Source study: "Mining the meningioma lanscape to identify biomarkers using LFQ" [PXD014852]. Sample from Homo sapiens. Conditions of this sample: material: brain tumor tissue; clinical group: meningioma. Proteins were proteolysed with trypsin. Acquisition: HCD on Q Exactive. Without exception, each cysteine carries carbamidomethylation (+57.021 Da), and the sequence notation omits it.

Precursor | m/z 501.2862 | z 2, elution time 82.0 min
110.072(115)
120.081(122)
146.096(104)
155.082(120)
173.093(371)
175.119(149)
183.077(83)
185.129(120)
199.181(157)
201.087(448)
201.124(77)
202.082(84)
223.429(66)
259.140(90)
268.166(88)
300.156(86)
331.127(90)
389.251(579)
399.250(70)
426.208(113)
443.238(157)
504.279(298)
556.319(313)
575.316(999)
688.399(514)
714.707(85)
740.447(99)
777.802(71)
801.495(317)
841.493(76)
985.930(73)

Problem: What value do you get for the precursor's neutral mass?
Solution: Evaluating 2 × (m/z − 1.00728) gives 1000.558 Da.

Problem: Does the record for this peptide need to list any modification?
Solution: No reportable modification.

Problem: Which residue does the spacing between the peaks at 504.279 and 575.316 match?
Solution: The gap equals 71.037 and corresponds to alanine (A), which has a residue mass of 71.037.

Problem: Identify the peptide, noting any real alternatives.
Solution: {"EALLADLTR": "almost certain"}

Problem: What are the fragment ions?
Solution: a2 (173.093); y1 (175.119); b2-H2O (183.077); AL internal (185.129); b2 (201.087); y2-NH3 (259.140); LAD internal (300.156); y3 (389.251); y4 (504.279); y5 (575.316); y6 (688.399)

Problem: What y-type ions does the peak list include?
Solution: y1, y3, y4, y5 and y6.